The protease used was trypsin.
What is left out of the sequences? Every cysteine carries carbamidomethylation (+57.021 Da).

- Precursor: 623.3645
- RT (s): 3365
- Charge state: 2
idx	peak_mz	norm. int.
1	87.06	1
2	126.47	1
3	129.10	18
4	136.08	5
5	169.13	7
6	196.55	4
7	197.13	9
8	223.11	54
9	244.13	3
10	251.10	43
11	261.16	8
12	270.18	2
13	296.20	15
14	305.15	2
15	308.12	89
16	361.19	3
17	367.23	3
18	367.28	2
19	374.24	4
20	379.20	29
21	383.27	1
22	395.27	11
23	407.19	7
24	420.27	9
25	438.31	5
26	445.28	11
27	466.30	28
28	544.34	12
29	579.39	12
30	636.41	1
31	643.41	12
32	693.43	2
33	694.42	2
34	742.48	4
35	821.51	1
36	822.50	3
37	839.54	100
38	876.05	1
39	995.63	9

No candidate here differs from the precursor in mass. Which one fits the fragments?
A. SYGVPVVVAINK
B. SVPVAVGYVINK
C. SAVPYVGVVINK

Answer: A (SYGVPVVVAINK). Matched b and y ions stand at 12 for A, 2 for B and 2 for C.

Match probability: 0.99
Assigned peaks: 87.06 is N immonium, 129.10 is y1-H2O, 136.08 is Y immonium, 169.13 is VP-CO internal, 197.13 is VP internal, 223.11 is a2, 244.13 is y2-NH3, 251.10 is b2, 261.16 is y2, 270.18 is VVA internal, 296.20 is VPV internal, 308.12 is b3, 374.24 is y3, 379.20 is a4, 383.27 is VVAI internal, 395.27 is VPVV internal, 407.19 is b4, 420.27 is y8++, 445.28 is y4, 466.30 is PVVVA internal, 544.34 is y5, 579.39 is PVVVAI internal, 643.41 is y6, 742.48 is y7, 822.50 is y8-NH3, 839.54 is y8, 995.63 is y10